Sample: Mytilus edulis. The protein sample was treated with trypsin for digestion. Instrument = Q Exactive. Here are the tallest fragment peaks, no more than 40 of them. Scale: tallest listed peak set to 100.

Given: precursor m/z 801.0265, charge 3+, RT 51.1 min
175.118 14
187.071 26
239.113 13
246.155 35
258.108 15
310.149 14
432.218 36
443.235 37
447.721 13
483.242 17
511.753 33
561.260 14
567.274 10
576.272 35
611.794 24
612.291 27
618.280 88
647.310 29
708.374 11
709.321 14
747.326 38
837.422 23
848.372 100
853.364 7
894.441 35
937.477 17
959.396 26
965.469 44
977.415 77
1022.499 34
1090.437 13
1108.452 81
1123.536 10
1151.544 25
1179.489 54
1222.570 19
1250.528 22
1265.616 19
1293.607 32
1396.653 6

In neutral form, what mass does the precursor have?
From (m/z − 1.00728) × 3 we get 2400.058 Da.

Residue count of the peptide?
24 residues in total.

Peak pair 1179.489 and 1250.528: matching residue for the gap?
gap=71.039; residue=alanine (A); residue mass=71.037

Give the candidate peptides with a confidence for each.
TNARPPAEGAGEAAMETEGEGEAR (0.99)

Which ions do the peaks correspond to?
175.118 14 y1
187.071 26 internal EG
239.113 13 ?
246.155 35 y2
258.108 15 internal AEG
310.149 14 ?
432.218 36 y4
443.235 37 b4
447.721 13 b9^2
483.242 17 b10^2
511.753 33 b11^2
561.260 14 y5
567.274 10 b12-H2O^2
576.272 35 b12^2
611.794 24 b13^2
612.291 27 b13^2 M+1
618.280 88 y6
647.310 29 b14^2
708.374 11 b7
709.321 14 ?
747.326 38 y7
837.422 23 b8
848.372 100 y8
853.364 7 ?
894.441 35 b9
937.477 17 a10
959.396 26 y9-H2O
965.469 44 b10
977.415 77 y9
1022.499 34 b11
1090.437 13 y10-H2O
1108.452 81 y10
1123.536 10 ?
1151.544 25 b12
1179.489 54 y11
1222.570 19 b13
1250.528 22 y12
1265.616 19 a14
1293.607 32 b14
1396.653 6 ?

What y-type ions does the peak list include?
y1, y2, y4, y5, y6, y7, y8, y9, y10, y11 and y12.

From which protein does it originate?
Proteasome subunit alpha type (MEDL_52999, A0A8S3UDK6), residues 242 to 265 (shared; other genes: 1).